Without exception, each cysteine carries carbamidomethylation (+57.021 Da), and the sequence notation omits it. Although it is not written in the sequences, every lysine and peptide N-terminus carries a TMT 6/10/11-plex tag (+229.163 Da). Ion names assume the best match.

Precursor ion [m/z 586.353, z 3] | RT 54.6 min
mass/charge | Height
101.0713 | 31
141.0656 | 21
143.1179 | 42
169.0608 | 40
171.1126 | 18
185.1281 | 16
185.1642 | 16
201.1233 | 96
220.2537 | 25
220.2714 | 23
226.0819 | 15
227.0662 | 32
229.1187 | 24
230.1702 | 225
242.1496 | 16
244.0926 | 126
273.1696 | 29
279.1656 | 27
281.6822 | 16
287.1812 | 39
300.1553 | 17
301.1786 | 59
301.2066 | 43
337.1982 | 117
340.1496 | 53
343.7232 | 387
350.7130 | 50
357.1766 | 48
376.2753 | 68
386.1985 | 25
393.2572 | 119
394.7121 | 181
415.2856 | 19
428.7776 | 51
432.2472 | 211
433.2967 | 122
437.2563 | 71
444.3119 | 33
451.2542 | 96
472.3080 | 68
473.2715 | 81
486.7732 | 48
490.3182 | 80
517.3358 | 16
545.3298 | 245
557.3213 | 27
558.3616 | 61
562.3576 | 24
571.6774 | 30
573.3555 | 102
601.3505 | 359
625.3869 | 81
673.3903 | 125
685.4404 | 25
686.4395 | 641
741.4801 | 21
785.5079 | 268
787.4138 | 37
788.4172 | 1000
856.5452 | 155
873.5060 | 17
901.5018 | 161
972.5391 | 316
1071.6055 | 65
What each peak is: 101.0713 Q immonium | 141.0656 internal T[-18.0106]G | 143.1179 internal AV-CO | 171.1126 internal AV | 185.1281 internal IA | 201.1233 internal DI-CO | 229.1187 internal DI | 230.1702 intact tag | 242.1496 internal LQ | 244.0926 internal QD | 287.1812 y4(2+) | 300.1553 internal DIA | 301.2066 b1 | 343.7232 y5(2+) | 357.1766 internal LQD | 376.2753 y1 | 393.2572 y6(2+) | 415.2856 y2-H2O | 428.7776 y7(2+) | 432.2472 b2 | 433.2967 y2 | 472.3080 y3-H2O | 490.3182 y3 | 517.3358 a3 | 545.3298 b3 | 573.3555 y4 | 673.3903 b4 | 686.4395 y5 | 785.5079 y6 | 788.4172 b5 | 856.5452 y7 | 873.5060 a6 | 901.5018 b6 | 972.5391 b7 | 1071.6055 b8
Assignment: AMLQDIAVLT[-18.0106]GGK
Chance of being right: 90%
Modified residues: dehydration on T10
Formula: C73[13C]8H139N17[15N]2O21S
Calculated monoisotopic mass: 1756.0323 Da
Protein: Chaperonin GroEL (groL, A0A6P1ZMB9)
Location: 286-298
Organism: Oceanidesulfovibrio marinus
Precursor neutral mass: 1756.037 Da
Order not fixed by the main ion series: none

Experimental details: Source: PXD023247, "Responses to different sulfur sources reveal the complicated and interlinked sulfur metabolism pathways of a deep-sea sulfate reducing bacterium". Sampled organism(s): Oceanidesulfovibrio marinus. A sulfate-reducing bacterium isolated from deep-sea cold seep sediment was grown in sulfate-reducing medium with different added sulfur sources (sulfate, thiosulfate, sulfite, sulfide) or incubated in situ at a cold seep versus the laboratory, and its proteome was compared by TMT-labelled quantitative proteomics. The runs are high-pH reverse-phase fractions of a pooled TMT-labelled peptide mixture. Experimental condition: run type: fraction series; strain: CS1; material: cells. The protease here was trypsin. The fragmentation method was HCD, and the measurements were made on Q Exactive Plus.